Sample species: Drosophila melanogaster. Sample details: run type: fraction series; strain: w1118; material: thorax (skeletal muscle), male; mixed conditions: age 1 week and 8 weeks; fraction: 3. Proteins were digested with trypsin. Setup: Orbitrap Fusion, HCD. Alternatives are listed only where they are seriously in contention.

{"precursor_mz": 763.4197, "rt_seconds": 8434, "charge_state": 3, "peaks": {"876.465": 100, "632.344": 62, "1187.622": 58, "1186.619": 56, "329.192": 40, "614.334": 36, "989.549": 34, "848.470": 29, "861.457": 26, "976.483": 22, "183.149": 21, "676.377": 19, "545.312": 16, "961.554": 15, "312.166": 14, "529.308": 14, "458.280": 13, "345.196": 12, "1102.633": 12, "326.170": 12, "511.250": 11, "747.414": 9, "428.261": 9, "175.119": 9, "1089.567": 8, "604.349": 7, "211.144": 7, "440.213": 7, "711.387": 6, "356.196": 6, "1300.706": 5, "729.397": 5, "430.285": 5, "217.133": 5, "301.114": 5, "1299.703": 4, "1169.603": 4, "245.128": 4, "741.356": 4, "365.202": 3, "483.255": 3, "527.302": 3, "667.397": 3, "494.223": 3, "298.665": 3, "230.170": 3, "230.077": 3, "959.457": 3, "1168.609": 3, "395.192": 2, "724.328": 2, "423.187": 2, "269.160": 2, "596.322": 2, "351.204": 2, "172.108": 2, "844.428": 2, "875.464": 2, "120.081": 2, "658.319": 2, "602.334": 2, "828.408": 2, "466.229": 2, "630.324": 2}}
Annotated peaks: 120.081: immonium F; 175.119: y1; 183.149: int(LP-CO); 211.144: int(LP); 217.133: int(PF-CO); 230.077: int(DN); 230.170: cleaved tag; 245.128: int(PF); 301.114: int(DNA); 312.166: y3-NH3; 326.170: int(PID); 329.192: y3; 345.196: b1; 365.202: y7-H2O^2; 428.261: y4; 430.285: a2; 440.213: int(PIDN); 458.280: b2; 511.250: int(PIDNA); 527.302: b3-H2O; 529.308: y5; 545.312: b3; 604.349: a4; 614.334: b4-H2O; 632.344: b4; 658.319: int(PIDNAF); 676.377: y6; 711.387: b5-H2O; 729.397: b5; 747.414: y7; 844.428: y8-NH3; 848.470: a6; 861.457: y8; 876.465: b6; 959.457: y9-NH3; 961.554: a7; 976.483: y9; 989.549: b7; 1089.567: y10; 1102.633: b8; 1168.609: y11-H2O; 1169.603: y11-NH3; 1186.619: y11; 1187.622: y11+i; 1299.703: y12; 1300.706: y12+i
Candidate: [+229.1629]-DISSPFILPIDNAFTVPGR (0.99)
Modifications: a TMT 6/10/11-plex tag on the N-terminus
Elemental formula: C103[13C]4H167N24[15N]O30
Monoisotopic mass: 2287.2415 Da
Matched intensity: 94%
Backbone bonds with an ion: 17 of 18
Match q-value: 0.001
Taxon: Drosophila melanogaster
Observed mass: 2287.237 Da